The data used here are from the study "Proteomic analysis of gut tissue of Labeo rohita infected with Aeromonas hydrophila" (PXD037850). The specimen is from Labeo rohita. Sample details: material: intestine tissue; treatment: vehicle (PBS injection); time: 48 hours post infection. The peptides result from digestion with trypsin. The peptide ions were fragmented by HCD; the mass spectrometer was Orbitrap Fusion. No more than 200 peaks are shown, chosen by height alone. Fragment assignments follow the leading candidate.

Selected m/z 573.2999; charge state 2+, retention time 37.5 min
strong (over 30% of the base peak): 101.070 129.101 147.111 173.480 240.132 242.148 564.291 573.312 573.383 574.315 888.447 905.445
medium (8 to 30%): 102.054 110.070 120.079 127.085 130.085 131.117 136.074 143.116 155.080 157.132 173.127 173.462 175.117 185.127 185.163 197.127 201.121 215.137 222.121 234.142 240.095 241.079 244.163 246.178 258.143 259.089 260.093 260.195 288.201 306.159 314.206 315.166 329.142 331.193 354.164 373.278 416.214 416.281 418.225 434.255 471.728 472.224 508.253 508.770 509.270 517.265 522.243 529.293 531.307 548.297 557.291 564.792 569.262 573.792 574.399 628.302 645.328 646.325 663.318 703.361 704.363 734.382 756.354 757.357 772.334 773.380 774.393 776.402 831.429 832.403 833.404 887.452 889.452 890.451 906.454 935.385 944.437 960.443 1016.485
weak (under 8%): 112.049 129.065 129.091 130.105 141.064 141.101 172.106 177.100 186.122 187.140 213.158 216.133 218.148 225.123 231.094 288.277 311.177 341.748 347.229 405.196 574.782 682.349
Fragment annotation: 102.054 = a1, 129.101 = y1-H2O, 130.085 = y1-NH3, 130.105 = y1-H2O 13C, 147.111 = y1, 216.133 = y2-H2O, 234.142 = y2, 240.132 = b2-H2O, 258.143 = b2, 315.166 = b3, 347.229 = y3, 416.214 = y7++, 434.255 = y4, 508.770 = y9++, 509.270 = y9++ 13C, 548.297 = y5, 564.291 = precursor-H2O++, 564.792 = precursor-H2O++ 13C, 734.382 = y6, 831.429 = y7, 888.447 = y8, 889.452 = y8 13C, 890.451 = y8 13C2
Suggested sequence: EKGPWNSLSK
Probability: 99%
Modifications: none
Theoretical neutral mass: 1144.5877 Da
Precursor mass error: -2.1 ppm
Backbone bonds with an ion: 9 of 9
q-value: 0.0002
Protein's organism: Labeo rohita